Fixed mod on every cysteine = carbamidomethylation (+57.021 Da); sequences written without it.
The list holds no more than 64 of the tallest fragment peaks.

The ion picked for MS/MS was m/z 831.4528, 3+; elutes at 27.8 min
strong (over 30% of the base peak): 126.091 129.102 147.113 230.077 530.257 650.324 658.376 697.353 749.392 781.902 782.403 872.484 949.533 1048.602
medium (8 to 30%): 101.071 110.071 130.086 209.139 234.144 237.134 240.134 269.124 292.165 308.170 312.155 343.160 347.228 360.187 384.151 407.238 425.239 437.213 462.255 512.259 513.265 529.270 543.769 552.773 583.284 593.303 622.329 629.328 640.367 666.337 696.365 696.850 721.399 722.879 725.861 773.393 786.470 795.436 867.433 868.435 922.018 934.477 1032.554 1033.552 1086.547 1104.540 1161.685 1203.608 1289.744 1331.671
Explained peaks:
imm. Q	101.071
imm. H	110.071
imm. K(ac)-NH3	126.091
y1-H2O	129.102
y1-NH3	130.086
y1	147.113
internal-HV-CO	209.139
b2	230.077
y2	234.144
internal-HV	237.134
internal-PGGG	269.124
internal-YK	292.165
internal-K(ac)H	308.170
internal-PVD	312.155
b3	343.160
y3	347.228
internal-K(ac)HV	407.238
internal-PVDL	425.239
y4	462.255
b4	513.265
b11-H2O^2+	543.769
b11^2+	552.773
b12-H2O^2+	593.303
a5	622.329
y6-H2O	640.367
b5	650.324
y6	658.376
b13^2+	666.337
a6	721.399
b14^2+	722.879
b6	749.392
y7	786.470
y17^2+	872.484
y18^2+	922.018
y8	949.533
y9	1048.602
b11	1104.540
y10	1161.685
b12	1203.608
y11	1289.744
b13	1331.671
Leading candidate: DNIK(ac)HVPGGGSVQIVYKPVDLSK
Confidence in the match: highly likely
PTMs: acetylation on K4 | Share of listed intensity explained: 67% | Bonds covered: 16 of 22 | Species: Homo sapiens | Residues the ladder does not order: D1-N2, P7-S11, P18-V19

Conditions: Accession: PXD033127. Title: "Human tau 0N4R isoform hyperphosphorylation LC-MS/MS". Organism of origin: Homo sapiens. Conditions of this sample: material: recombinant tau 0N4R protein; genotype: wild type tau; treatment: PKA then SAPK4 phosphorylation. Digestion protease: trypsin. MS instrument: Q Exactive.